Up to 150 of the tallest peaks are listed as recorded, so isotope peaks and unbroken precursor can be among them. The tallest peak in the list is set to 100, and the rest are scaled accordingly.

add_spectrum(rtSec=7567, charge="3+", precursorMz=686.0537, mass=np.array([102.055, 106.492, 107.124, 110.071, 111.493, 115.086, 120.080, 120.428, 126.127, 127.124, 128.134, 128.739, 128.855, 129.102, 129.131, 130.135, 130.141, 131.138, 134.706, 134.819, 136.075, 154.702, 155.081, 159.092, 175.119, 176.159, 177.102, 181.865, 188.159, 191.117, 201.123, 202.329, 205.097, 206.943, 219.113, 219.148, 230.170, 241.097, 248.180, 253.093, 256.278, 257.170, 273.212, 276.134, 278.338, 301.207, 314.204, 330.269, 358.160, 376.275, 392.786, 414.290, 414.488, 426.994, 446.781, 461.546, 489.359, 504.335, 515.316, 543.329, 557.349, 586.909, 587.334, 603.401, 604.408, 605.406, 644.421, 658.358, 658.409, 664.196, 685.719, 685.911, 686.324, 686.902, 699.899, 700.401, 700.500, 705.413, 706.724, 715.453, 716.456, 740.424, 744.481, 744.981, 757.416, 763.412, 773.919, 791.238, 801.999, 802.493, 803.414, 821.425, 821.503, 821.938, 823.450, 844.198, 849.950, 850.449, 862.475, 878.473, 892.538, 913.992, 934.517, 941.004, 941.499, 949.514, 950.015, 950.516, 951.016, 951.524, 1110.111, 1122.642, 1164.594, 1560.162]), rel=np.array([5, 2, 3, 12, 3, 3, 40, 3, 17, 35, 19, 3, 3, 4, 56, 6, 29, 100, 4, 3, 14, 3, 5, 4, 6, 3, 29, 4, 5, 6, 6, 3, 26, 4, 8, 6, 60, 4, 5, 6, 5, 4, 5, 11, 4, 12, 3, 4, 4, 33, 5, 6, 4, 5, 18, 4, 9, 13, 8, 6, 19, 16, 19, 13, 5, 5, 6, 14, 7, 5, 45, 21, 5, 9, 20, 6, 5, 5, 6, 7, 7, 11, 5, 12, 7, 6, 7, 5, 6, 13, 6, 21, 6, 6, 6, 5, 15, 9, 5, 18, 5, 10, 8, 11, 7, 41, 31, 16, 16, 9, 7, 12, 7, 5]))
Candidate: [+229.1629]-ALEDYITEFNVRK[+229.1629], probability 0.99
Mods: a TMT 6/10/11-plex tag on the N-terminus and a TMT 6/10/11-plex tag on K13
Theoretical neutral mass: 2055.1406 Da
Error: -0.7 ppm
Share of listed intensity explained: 45%
Bonds covered: 8 of 12
Protein: Complement component C9 (C9, A0ABI8A5A3)
Protein positions: 502-514
Species: Felis catus
Neutral mass: 2055.139 Da
Order not shown by the fragments: T7-E8, F9-R12
Peak annotations:
ion	m/z
Imm-E	102.055
Imm-F	120.080
reporter ion	126.127
reporter ion	127.124
reporter ion	128.134
reporter ion	129.131
reporter ion	130.135
reporter ion	130.141
reporter ion	131.138
Imm-Y	136.075
tag ion	230.170
a(1)	273.212
b(1)	301.207
int. LED	358.160
y(1)	376.275
b(2)	414.290
y(5) 2+	446.781
b(3)	543.329
b(4)	658.358
y(9) 2+	699.899
y(9) 2+ 13C	700.401
y(10) 2+	757.416
b(5)-H2O	803.414
b(5)	821.425
y(11) 2+	821.938
y(12) 2+	878.473
b(6)	934.517
y(7)	1122.642
b(8)	1164.594

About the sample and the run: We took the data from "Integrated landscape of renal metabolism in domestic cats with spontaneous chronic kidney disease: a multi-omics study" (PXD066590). The biological source of the sample is Felis catus. Digestion enzyme: trypsin. Acquired on Orbitrap Fusion Lumos.